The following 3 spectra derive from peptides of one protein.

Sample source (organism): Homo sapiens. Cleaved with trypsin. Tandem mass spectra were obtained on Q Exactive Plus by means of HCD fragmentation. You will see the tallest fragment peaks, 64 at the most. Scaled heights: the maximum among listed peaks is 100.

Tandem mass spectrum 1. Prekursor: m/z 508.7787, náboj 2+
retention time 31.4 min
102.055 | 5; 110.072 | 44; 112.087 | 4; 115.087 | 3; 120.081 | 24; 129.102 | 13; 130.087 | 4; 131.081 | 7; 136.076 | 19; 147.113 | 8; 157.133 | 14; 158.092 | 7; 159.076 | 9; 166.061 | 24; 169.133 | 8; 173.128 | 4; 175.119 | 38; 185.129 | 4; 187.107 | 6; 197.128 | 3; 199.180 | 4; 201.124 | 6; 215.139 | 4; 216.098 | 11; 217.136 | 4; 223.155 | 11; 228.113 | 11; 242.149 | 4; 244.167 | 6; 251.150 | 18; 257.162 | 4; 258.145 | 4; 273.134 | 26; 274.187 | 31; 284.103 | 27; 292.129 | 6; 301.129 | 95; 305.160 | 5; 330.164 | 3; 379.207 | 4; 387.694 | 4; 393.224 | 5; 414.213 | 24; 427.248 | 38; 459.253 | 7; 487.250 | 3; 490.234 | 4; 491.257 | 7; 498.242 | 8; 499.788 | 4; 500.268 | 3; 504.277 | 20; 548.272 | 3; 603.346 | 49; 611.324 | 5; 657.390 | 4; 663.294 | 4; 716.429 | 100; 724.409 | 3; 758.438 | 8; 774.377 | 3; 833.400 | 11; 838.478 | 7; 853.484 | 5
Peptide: YHLVTEVR
Certainty: high
Explained peaks:
102.055 | 5 <Imm-E>; 110.072 | 44 <Imm-H>; 112.087 | 4 <Imm-R-NH3>; 115.087 | 3 <?>; 120.081 | 24 <?>; 129.102 | 13 <?>; 130.087 | 4 <?>; 131.081 | 7 <?>; 136.076 | 19 <Imm-Y>; 147.113 | 8 <?>; 157.133 | 14 <?>; 158.092 | 7 <y1-NH3>; 159.076 | 9 <?>; 166.061 | 24 <?>; 169.133 | 8 <?>; 173.128 | 4 <VT-CO internal>; 175.119 | 38 <y1>; 185.129 | 4 <?>; 187.107 | 6 <?>; 197.128 | 3 <?>; 199.180 | 4 <?>; 201.124 | 6 <VT internal>; 215.139 | 4 <?>; 216.098 | 11 <?>; 217.136 | 4 <?>; 223.155 | 11 <HL-CO internal>; 228.113 | 11 <?>; 242.149 | 4 <?>; 244.167 | 6 <?>; 251.150 | 18 <HL internal>; 257.162 | 4 <y2-NH3>; 258.145 | 4 <?>; 273.134 | 26 <a2>; 274.187 | 31 <y2>; 284.103 | 27 <?>; 292.129 | 6 <?>; 301.129 | 95 <b2>; 305.160 | 5 <?>; 330.164 | 3 <VTE internal>; 379.207 | 4 <?>; 387.694 | 4 <?>; 393.224 | 5 <?>; 414.213 | 24 <b3>; 427.248 | 38 <y7 2+>; 459.253 | 7 <?>; 487.250 | 3 <y4-NH3>; 490.234 | 4 <?>; 491.257 | 7 <?>; 498.242 | 8 <?>; 499.788 | 4 <?>; 500.268 | 3 <p-NH3 2+>; 504.277 | 20 <y4>; 548.272 | 3 <?>; 603.346 | 49 <y5>; 611.324 | 5 <?>; 657.390 | 4 <?>; 663.294 | 4 <?>; 716.429 | 100 <y6>; 724.409 | 3 <?>; 758.438 | 8 <?>; 774.377 | 3 <?>; 833.400 | 11 <?>; 838.478 | 7 <?>; 853.484 | 5 <y7>

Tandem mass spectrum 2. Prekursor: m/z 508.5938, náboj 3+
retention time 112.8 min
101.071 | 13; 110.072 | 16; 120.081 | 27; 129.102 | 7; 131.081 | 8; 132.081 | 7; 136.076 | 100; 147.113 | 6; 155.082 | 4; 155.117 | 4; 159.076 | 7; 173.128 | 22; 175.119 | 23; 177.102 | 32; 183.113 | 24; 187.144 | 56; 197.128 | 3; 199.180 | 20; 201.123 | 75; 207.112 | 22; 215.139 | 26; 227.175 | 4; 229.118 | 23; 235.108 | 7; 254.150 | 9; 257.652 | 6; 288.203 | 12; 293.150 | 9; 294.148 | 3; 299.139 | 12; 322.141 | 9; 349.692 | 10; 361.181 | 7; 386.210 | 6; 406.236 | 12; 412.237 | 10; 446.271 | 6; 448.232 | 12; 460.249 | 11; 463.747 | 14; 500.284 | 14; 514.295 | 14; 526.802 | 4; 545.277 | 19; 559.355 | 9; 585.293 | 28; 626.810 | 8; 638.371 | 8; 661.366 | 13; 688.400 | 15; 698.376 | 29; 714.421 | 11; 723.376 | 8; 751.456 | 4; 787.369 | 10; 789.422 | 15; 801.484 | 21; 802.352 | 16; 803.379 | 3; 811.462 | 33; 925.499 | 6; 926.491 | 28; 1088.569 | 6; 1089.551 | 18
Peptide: LSAYYN(+0.98)LLHC(+57.02)LR
Certainty: high
Explained peaks:
101.071 | 13 <?>; 110.072 | 16 <Imm-H>; 120.081 | 27 <?>; 129.102 | 7 <?>; 131.081 | 8 <SA-CO internal>; 132.081 | 7 <?>; 136.076 | 100 <Imm-Y>; 147.113 | 6 <?>; 155.082 | 4 <?>; 155.117 | 4 <?>; 159.076 | 7 <SA internal>; 173.128 | 22 <a2>; 175.119 | 23 <y1>; 177.102 | 32 <?>; 183.113 | 24 <b2-H2O>; 187.144 | 56 <?>; 197.128 | 3 <?>; 199.180 | 20 <LL-CO internal>; 201.123 | 75 <b2>; 207.112 | 22 <AY-CO internal>; 215.139 | 26 <?>; 227.175 | 4 <LL internal>; 229.118 | 23 <N(+0.98)L internal>; 235.108 | 7 <AY internal>; 254.150 | 9 <b3-H2O>; 257.652 | 6 <?>; 288.203 | 12 <y2>; 293.150 | 9 <y4 2+>; 294.148 | 3 <?>; 299.139 | 12 <?>; 322.141 | 9 <SAY internal>; 349.692 | 10 <y5 2+>; 361.181 | 7 <?>; 386.210 | 6 <?>; 406.236 | 12 <y6 2+>; 412.237 | 10 <?>; 446.271 | 6 <?>; 448.232 | 12 <y3>; 460.249 | 11 <?>; 463.747 | 14 <y7 2+>; 500.284 | 14 <?>; 514.295 | 14 <?>; 526.802 | 4 <?>; 545.277 | 19 <y8 2+>; 559.355 | 9 <?>; 585.293 | 28 <y4>; 626.810 | 8 <y9 2+>; 638.371 | 8 <?>; 661.366 | 13 <?>; 688.400 | 15 <?>; 698.376 | 29 <y5>; 714.421 | 11 <?>; 723.376 | 8 <?>; 751.456 | 4 <?>; 787.369 | 10 <?>; 789.422 | 15 <?>; 801.484 | 21 <?>; 802.352 | 16 <?>; 803.379 | 3 <?>; 811.462 | 33 <y6>; 925.499 | 6 <?>; 926.491 | 28 <y7>; 1088.569 | 6 <?>; 1089.551 | 18 <y8>

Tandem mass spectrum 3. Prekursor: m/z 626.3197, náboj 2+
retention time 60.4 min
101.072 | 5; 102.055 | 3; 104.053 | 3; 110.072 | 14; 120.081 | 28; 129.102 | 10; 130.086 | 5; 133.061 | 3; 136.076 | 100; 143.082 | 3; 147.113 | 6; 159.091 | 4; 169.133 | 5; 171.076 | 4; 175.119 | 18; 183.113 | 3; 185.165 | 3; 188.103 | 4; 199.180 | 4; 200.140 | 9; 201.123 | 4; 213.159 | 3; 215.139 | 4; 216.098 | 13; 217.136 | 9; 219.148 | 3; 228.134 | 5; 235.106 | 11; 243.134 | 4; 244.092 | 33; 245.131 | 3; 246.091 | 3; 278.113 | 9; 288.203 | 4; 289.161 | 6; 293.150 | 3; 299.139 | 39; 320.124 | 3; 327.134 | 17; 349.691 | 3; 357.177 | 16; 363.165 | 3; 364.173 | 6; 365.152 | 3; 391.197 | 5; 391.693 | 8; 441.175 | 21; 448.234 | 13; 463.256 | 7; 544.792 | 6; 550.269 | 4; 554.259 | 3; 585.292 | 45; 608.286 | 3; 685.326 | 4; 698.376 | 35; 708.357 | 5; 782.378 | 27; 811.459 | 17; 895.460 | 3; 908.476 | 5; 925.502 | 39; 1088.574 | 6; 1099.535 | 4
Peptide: YYNLLHC(+57.02)LR
Certainty: high
Explained peaks:
101.072 | 5 <?>; 102.055 | 3 <?>; 104.053 | 3 <?>; 110.072 | 14 <Imm-H>; 120.081 | 28 <?>; 129.102 | 10 <?>; 130.086 | 5 <?>; 133.061 | 3 <?>; 136.076 | 100 <Imm-Y>; 143.082 | 3 <?>; 147.113 | 6 <?>; 159.091 | 4 <?>; 169.133 | 5 <?>; 171.076 | 4 <?>; 175.119 | 18 <y1>; 183.113 | 3 <?>; 185.165 | 3 <?>; 188.103 | 4 <?>; 199.180 | 4 <?>; 200.140 | 9 <NL-CO internal>; 201.123 | 4 <?>; 213.159 | 3 <?>; 215.139 | 4 <?>; 216.098 | 13 <?>; 217.136 | 9 <?>; 219.148 | 3 <?>; 228.134 | 5 <NL internal>; 235.106 | 11 <?>; 243.134 | 4 <?>; 244.092 | 33 <?>; 245.131 | 3 <?>; 246.091 | 3 <?>; 278.113 | 9 <YN internal>; 288.203 | 4 <y2>; 289.161 | 6 <?>; 293.150 | 3 <y4 2+>; 299.139 | 39 <a2>; 320.124 | 3 <?>; 327.134 | 17 <b2>; 349.691 | 3 <y5 2+>; 357.177 | 16 <?>; 363.165 | 3 <?>; 364.173 | 6 <?>; 365.152 | 3 <?>; 391.197 | 5 <YNL internal>; 391.693 | 8 <?>; 441.175 | 21 <b3>; 448.234 | 13 <y3>; 463.256 | 7 <y7 2+>; 544.792 | 6 <y8 2+>; 550.269 | 4 <?>; 554.259 | 3 <b4>; 585.292 | 45 <y4>; 608.286 | 3 <?>; 685.326 | 4 <?>; 698.376 | 35 <y5>; 708.357 | 5 <?>; 782.378 | 27 <?>; 811.459 | 17 <y6>; 895.460 | 3 <?>; 908.476 | 5 <y7-NH3>; 925.502 | 39 <y7>; 1088.574 | 6 <y8>; 1099.535 | 4 <?>

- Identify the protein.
  Prolactin (PRL, P01236).

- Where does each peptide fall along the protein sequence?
  YHLVTEVR (124-131), LSAYYNLLHCLR (193-204), YYNLLHCLR (196-204).

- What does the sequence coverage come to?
  Covered residues: 20/227 (9%).